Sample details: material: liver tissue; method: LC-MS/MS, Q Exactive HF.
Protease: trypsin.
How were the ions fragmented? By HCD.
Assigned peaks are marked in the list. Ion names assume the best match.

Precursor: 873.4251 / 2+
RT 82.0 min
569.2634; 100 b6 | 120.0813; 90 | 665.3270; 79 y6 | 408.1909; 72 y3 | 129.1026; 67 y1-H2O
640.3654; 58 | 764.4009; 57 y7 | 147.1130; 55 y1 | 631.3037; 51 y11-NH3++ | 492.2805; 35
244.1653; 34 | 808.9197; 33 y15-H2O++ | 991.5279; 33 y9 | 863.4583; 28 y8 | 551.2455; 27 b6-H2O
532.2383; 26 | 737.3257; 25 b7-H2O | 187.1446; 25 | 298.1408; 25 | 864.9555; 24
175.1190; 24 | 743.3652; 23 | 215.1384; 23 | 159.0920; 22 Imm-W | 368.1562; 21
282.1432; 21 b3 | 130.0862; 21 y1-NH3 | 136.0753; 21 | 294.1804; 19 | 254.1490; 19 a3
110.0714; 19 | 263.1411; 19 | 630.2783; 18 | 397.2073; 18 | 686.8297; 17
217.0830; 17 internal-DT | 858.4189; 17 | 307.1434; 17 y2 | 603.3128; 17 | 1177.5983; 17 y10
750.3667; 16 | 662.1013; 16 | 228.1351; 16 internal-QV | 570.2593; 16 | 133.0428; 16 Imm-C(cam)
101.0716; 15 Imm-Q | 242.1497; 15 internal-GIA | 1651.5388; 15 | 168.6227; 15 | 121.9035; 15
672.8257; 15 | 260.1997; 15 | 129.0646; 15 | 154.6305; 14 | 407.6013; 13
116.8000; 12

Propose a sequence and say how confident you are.
(-17.03)-QGIADTWQVVGTVTC(+57.02)K - probable

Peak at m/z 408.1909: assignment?
The signal at m/z 408.1909 is annotated y3: the last 3 residues (TCK), charge 1+.